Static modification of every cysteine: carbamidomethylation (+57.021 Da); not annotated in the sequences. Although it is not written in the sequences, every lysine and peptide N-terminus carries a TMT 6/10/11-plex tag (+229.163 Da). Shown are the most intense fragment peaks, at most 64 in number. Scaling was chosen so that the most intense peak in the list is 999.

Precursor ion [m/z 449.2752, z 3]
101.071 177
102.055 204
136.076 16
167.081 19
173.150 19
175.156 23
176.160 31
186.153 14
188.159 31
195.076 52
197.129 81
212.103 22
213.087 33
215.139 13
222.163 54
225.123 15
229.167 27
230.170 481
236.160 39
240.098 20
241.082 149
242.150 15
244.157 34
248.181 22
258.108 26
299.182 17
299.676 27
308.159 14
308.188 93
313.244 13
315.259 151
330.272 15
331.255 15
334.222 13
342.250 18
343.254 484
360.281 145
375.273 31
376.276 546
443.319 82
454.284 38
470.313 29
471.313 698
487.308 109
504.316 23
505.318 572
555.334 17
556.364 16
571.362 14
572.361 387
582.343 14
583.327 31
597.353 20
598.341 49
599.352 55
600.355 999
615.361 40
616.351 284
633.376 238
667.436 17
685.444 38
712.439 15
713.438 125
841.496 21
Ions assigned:
376.28 y1
505.32 y2
633.38 y3
343.25 b1
471.31 b2
600.36 b3
713.44 b4
841.50 b5
487.31 y2-H2O
244.16 y2-H2O 2+
615.36 y3-H2O
616.35 y3-NH3
308.19 y3-H2O 2+
454.28 b2-NH3
582.34 b3-H2O
583.33 b3-NH3
315.26 a1
443.32 a2
572.36 a3
685.44 a4
240.10 int QE-H2O
242.15 int LQ
258.11 int QE
101.07 imm. Q
102.06 imm. E
230.17 whole tag
Assignment: LQELQEK, probability 99%
Molecular formula: C54[13C]8H106N12[15N]2O18 | Calculated monoisotopic mass: 1344.8019 Da | Share of listed intensity explained: 83% | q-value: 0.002 | Measured neutral mass: 1344.804 Da | Residues the ladder does not order: none

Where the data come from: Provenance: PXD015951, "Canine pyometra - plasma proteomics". Sample: Canis lupus familiaris. Recorded for this sample: material: blood plasma. Cleavage enzyme: trypsin. Run on Q Exactive Plus.